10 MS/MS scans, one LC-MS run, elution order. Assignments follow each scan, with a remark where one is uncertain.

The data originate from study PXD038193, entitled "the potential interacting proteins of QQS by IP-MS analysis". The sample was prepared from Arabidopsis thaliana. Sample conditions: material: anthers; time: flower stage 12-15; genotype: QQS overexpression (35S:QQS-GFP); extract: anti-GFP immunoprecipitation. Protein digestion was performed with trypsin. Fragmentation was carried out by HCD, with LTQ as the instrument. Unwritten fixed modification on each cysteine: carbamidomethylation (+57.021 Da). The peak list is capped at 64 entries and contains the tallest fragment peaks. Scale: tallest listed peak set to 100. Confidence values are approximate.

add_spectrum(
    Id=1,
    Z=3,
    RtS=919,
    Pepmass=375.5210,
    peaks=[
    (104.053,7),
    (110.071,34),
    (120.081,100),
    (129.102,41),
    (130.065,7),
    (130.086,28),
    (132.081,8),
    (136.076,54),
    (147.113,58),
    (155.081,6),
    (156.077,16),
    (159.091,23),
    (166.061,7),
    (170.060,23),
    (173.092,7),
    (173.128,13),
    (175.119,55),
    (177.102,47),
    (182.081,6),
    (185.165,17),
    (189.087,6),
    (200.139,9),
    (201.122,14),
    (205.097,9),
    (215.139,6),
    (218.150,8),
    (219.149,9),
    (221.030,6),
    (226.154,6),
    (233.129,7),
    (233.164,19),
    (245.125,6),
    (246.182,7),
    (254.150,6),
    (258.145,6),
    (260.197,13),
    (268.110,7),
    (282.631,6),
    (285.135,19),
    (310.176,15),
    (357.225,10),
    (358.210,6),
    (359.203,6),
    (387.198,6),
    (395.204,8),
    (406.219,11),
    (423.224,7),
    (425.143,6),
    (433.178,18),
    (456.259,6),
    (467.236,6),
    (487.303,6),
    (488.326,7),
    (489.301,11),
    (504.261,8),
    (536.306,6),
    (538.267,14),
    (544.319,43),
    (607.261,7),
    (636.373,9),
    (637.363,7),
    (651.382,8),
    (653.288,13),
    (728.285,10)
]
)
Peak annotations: no assignments
Leading candidate: no confident match

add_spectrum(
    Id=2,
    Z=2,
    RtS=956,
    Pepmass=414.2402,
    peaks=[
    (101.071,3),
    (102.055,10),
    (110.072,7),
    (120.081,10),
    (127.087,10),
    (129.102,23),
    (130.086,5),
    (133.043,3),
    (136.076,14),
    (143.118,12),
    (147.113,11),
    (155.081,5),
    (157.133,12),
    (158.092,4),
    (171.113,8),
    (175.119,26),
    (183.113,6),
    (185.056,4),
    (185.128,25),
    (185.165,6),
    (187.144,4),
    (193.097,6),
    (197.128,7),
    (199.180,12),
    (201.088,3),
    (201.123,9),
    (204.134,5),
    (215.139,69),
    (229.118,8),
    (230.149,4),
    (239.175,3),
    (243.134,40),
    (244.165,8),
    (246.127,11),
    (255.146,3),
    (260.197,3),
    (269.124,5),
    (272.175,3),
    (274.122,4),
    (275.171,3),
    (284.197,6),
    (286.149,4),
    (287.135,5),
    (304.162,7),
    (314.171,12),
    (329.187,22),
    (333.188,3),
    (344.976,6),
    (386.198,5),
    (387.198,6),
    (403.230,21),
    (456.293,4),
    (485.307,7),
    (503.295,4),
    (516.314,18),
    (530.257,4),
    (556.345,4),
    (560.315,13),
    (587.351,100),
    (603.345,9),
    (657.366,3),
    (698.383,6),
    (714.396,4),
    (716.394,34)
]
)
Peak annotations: 143.118: a2, 158.092: y1-NH3, 171.113: b2, 175.119: y1, 329.187: y7²⁺, 333.188: y3, 503.295: y5, 560.315: y6, 657.366: y7, 714.396: y8
Leading candidate: LGPGGLTGR
How sure: 0.90

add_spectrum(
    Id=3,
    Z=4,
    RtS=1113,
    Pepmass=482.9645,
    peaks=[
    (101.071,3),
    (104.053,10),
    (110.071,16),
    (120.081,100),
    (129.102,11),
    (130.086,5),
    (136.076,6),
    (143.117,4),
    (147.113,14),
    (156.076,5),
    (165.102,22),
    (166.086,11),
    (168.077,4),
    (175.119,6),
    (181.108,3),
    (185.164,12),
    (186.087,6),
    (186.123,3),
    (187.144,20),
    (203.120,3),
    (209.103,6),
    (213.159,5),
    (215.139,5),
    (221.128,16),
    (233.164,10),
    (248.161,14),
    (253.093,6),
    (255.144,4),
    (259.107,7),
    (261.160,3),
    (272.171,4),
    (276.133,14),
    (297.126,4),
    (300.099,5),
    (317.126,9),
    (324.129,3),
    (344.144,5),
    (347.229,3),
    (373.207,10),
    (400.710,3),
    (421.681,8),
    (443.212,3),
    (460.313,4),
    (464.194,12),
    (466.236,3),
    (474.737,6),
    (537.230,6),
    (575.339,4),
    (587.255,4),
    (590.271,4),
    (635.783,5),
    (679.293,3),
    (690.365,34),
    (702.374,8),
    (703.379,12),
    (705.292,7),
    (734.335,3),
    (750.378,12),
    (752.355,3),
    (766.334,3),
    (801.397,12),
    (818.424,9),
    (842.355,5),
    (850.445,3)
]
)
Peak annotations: 104.053: imm M, 110.071: imm H, 120.081: imm F, 175.119: y1, 221.128: a2, 255.144: y2-NH3, 272.171: y2, 324.129: internal AHD, 344.144: y6-H2O²⁺, 421.681: y7²⁺, 537.230: y14³⁺, 587.255: y10²⁺, 590.271: y5, 635.783: y11²⁺, 679.293: y12²⁺, 705.292: y6, 842.355: y7
Leading candidate: TFAHDSPSLMHDCASPR
How sure: 0.95

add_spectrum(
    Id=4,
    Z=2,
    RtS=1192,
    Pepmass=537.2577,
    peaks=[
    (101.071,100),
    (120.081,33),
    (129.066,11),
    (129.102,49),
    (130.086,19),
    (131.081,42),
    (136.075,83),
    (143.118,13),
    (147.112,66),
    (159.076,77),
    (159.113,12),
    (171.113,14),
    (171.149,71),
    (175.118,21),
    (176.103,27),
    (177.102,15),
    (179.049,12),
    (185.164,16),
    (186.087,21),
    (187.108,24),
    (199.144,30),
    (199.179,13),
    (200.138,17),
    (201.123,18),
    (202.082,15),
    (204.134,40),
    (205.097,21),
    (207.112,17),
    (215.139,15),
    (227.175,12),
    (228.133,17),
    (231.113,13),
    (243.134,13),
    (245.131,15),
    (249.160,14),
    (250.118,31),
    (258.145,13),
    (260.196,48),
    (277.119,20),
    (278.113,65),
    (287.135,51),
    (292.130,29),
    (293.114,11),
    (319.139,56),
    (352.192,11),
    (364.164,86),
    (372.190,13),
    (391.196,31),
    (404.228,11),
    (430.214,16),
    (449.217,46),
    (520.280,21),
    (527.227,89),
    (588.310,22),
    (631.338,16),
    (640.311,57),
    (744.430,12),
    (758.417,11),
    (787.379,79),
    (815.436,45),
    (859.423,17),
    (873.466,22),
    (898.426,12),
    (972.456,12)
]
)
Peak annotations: 101.071: imm Q, 120.081: imm F, 129.102: y1-H2O, 130.086: y1-NH3, 131.081: a2, 136.075: imm Y, 147.112: y1, 159.076: b2, 187.108: y2-NH3, 204.134: y2, 287.135: b3, 364.164: y3, 527.227: y4, 640.311: y5, 787.379: y6, 972.456: y8
Leading candidate: TGQFLYCGK
How sure: 0.99

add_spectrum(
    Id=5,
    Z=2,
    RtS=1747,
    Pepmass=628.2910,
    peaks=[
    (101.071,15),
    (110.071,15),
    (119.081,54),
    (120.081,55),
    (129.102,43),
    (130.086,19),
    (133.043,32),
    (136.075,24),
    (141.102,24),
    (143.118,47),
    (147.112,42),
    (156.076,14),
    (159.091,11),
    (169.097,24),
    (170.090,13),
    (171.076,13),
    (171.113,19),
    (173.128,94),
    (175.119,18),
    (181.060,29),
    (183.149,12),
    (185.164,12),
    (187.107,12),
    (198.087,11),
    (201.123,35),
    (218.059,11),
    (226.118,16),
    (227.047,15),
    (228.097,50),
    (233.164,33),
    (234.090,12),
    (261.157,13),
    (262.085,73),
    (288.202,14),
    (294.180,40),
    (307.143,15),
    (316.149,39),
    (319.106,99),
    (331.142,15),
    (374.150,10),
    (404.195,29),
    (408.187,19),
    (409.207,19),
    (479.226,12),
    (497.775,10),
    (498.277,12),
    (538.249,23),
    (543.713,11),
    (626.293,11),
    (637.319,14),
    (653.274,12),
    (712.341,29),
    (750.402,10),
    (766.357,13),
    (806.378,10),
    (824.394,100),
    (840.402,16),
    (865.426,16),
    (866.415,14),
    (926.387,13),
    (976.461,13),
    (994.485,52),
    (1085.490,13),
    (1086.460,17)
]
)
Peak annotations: 120.081: imm F, 129.102: y1-H2O, 130.086: y1-NH3, 133.043: imm C(cam), 147.112: y1, 234.090: a2, 262.085: b2, 307.143: y2, 319.106: b3, 331.142: internal CGL, 408.187: y3, 479.226: y4, 626.293: y5, 806.378: y7-H2O, 824.394: y7
Leading candidate: TCGLPTFATCK
How sure: 0.99

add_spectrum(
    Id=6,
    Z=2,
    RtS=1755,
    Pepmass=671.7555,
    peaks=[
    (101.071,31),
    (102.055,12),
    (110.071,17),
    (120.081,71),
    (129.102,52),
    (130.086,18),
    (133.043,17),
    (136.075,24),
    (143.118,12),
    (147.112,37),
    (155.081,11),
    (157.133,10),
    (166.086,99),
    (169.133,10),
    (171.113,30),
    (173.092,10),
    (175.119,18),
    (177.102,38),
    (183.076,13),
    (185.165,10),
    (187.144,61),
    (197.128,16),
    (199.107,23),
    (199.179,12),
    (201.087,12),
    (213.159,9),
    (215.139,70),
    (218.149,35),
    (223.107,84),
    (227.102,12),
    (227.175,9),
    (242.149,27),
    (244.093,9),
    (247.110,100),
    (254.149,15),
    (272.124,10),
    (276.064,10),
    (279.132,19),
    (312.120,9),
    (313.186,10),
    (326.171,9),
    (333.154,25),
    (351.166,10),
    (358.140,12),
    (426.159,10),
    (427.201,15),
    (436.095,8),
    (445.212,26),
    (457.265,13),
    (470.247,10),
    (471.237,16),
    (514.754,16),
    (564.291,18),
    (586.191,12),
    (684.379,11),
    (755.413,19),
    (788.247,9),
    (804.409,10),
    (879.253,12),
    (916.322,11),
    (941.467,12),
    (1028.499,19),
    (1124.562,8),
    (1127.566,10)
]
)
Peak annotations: 101.071: imm Q, 102.055: a1, 120.081: imm F, 133.043: imm C(cam), 166.086: y1, 173.092: a2, 183.076: b2-H2O, 201.087: b2, 223.107: y2, 312.120: b3-H2O, 333.154: y3-H2O, 351.166: y3, 426.159: b4-H2O, 436.095: internal CDC, 586.191: b5-H2O, 879.253: b7
Leading candidate: EAENCDCLQGF
How sure: 0.99

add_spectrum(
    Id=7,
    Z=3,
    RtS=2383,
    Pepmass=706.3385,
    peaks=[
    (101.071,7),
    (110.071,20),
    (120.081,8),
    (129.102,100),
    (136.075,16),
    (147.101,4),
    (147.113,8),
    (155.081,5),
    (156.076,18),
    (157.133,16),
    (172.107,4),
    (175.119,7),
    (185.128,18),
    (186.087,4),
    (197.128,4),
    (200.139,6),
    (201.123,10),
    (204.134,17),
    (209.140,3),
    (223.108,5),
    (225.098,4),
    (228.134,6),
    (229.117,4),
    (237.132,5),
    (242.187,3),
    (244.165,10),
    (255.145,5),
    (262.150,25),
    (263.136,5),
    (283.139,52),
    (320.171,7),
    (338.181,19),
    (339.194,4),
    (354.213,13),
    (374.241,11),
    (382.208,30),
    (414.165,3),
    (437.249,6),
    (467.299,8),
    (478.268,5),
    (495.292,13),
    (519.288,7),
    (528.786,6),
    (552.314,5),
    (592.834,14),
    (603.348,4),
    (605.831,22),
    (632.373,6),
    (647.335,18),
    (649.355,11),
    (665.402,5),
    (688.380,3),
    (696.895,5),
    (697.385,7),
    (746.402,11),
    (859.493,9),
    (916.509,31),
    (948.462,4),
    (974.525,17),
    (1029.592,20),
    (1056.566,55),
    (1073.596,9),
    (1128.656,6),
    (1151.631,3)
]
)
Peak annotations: no assignments
Leading candidate: not identified

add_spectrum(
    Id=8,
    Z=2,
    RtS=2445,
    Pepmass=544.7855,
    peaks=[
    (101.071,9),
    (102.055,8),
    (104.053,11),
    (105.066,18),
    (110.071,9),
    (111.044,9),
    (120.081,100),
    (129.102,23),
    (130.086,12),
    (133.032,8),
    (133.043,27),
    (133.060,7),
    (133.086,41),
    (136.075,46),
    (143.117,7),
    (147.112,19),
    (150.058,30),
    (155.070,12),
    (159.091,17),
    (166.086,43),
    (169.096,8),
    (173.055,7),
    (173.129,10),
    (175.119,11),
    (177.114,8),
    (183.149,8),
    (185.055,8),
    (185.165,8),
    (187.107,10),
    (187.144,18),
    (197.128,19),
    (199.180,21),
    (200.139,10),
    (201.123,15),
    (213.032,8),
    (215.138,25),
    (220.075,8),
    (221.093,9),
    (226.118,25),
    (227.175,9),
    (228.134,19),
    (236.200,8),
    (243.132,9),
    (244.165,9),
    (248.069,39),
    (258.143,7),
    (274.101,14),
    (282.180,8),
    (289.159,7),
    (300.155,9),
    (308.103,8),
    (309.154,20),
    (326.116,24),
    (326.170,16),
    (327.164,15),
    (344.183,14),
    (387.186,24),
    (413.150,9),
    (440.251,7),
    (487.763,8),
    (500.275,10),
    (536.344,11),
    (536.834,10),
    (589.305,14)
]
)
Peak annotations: 101.071: imm Q, 102.055: imm E, 104.053: imm M, 150.058: y1, 173.129: a2, 201.123: b2, 258.143: b3, 387.186: b4, 500.275: b5, 589.305: y5
Leading candidate: ISGEIPQTLM
How sure: 0.65

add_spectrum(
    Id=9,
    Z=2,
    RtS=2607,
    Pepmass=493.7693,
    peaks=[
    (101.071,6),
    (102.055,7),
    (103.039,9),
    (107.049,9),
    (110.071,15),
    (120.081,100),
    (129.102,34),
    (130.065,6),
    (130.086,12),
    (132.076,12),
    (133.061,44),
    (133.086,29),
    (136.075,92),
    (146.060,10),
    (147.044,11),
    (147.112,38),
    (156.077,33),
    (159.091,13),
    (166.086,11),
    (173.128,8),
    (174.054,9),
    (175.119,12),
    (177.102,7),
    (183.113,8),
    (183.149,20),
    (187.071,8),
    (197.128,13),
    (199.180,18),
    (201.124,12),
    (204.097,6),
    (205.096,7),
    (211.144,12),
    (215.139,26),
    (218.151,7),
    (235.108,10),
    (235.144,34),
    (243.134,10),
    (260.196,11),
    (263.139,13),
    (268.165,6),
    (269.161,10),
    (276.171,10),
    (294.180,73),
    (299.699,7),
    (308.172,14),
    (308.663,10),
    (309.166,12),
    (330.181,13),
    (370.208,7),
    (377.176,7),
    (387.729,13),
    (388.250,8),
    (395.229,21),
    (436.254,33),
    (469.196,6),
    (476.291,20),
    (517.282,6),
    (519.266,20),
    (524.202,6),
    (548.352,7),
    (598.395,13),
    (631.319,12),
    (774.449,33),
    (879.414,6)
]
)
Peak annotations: 102.055: a1, 110.071: imm H, 120.081: imm F, 156.077: y1, 215.139: a2, 243.134: b2, 269.161: y2, 370.208: y3, 517.282: y4, 631.319: y5
Leading candidate: ELINFTLH
How sure: 0.90

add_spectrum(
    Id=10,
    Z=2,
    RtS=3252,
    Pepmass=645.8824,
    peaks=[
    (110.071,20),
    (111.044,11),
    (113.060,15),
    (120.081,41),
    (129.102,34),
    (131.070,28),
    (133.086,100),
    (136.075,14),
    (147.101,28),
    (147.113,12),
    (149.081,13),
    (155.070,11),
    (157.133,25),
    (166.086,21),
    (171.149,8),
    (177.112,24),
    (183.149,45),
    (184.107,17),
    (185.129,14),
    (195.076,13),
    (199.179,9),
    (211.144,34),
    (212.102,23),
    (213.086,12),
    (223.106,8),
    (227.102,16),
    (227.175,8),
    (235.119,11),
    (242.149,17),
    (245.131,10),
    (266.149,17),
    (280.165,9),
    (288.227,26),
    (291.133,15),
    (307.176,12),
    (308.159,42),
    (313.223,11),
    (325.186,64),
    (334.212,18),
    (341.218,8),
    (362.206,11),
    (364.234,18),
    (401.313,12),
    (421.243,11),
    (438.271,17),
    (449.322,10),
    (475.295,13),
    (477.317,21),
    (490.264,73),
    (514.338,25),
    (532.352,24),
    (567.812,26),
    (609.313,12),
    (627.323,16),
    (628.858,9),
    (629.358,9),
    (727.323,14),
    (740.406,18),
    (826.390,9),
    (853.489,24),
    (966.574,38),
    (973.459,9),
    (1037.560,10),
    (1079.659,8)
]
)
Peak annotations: 110.071: imm H, 120.081: imm F, 166.086: y1, 184.107: a2, 195.076: b2-NH3, 212.102: b2, 223.106: y2, 307.176: b3-H2O, 308.159: b3-NH3, 325.186: b3, 364.234: internal LLH, 421.243: b4-NH3, 438.271: b4, 477.317: internal LLLH, 490.264: y5, 627.323: y6, 740.406: y7, 853.489: y8, 966.574: y9, 1079.659: y10
Leading candidate: NPILLLHPLGGF
How sure: 0.99